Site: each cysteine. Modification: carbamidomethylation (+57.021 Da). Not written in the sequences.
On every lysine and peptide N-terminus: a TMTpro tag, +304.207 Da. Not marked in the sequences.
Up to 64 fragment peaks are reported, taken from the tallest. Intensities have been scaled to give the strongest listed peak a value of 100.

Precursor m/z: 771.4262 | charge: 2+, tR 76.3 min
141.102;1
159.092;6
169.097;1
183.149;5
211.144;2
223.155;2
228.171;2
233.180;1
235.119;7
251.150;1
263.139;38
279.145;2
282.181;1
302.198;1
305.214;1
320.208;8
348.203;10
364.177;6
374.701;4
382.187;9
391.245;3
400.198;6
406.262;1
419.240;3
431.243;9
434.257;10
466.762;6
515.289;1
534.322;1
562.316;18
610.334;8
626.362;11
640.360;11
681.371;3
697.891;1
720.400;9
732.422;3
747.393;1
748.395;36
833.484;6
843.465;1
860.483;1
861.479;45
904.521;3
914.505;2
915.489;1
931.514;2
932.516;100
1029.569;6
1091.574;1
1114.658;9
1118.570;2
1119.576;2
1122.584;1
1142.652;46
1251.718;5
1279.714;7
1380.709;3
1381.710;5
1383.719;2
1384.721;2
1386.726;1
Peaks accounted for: y2 +PF (263.139) | y3 +H (400.198) | y5 +PL (610.334) | y6 +A (681.371) | b1 +E (434.257) | b2 +Q (562.316) | b3 +W (748.395) | b4 +L (861.479) | b5 +A (932.516) | b6 +P (1029.569) | b7 +L (1142.652) | b8 +H (1279.714) | b8²⁺ (640.360) | y3-H2O (382.187) | y9-NH3 (1091.574) | b4-H2O (843.465) | b5-H2O (914.505) | b5-NH3 (915.489) | a1 (406.262) | a2 (534.322) | a3 (720.400) | a4 (833.484) | a5 (904.521) | a7 (1114.658) | a8 (1251.718) | internal AP-CO (141.102) | internal AP (169.097) | internal PL-CO (183.149) | internal PL (211.144) | internal LH-CO (223.155) | internal HP (235.119) | internal LH (251.150) | internal LAP (282.181) | internal PLH (348.203) | internal APLH (419.240) | imm W (159.092) | intact tag (305.214)
Likeliest peptide: EQWLAPLHPF, near certain, 99%
Formula: C69[13C]7H109N15[15N]2O17
Precursor error: +1.0 ppm
Bonds covered: 8 of 9
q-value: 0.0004
Source protein: RasGAP-activating-like protein 1 (Rasal1, Q9Z268)
Position in protein: 520-529
Precursor neutral mass: 1540.838 Da

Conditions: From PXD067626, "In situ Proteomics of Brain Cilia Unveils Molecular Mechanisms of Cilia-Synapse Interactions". Taxonomy: Mus musculus. The sample: extract: streptavidin-enriched biotinylated proteins; fraction: fraction 8. The protein sample was treated with trypsin for digestion. Fragmentation mode: HCD.